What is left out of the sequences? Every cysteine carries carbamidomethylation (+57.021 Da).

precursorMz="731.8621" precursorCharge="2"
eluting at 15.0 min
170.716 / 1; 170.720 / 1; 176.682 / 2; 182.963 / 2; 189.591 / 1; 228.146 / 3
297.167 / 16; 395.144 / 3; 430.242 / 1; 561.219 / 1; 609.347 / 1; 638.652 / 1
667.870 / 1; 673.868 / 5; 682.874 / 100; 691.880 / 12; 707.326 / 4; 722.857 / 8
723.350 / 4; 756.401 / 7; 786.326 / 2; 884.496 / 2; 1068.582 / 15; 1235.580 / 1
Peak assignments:
228.146  b(2)
297.167  b(3)-H3PO4
395.144  b(3)
430.242  y(4)
561.219  b(5)-H2O
609.347  b(6)-H3PO4
682.874  precursor-H3PO4 2+
707.326  b(6)
722.857  precursor-H2O 2+
723.350  precursor-NH3 2+
756.401  y(8)
884.496  y(9)
1068.582  y(11)
1235.580  y(12)
Plausible peptides:
1) RAS[Phospho]PSKPASAPASR - probable
Theoretical neutral mass: 1461.7089 Da; Mass error: +0.5 ppm; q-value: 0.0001; Taxon: Homo sapiens; Precursor neutral mass: 1461.710 Da; Order not fixed by the main ion series: R1-A2, P4-S5, P7-A10, P11-R14

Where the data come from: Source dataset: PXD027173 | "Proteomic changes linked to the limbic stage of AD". Sampled organism(s): Homo sapiens. Postmortem brain regions affected in the limbic stage of Alzheimer's disease (Braak III-IV) were compared with control brains by global proteomics, acetylation stoichiometry and phosphoproteomics. The regions are total hippocampus, CA1, entorhinal cortex and perirhinal cortex. Only 7 runs are deposited here, all from Alzheimer's disease tissue, mostly phosphoproteome runs. The sample: material: brain tissue, hippocampal formation; clinical group: Alzheimer's disease (Braak stage III-IV); extract: Fe(III)-IMAC phosphopeptide enrichment. The peptides come from proteins digested with trypsin. Instrument: Q Exactive HF; fragmentation: HCD.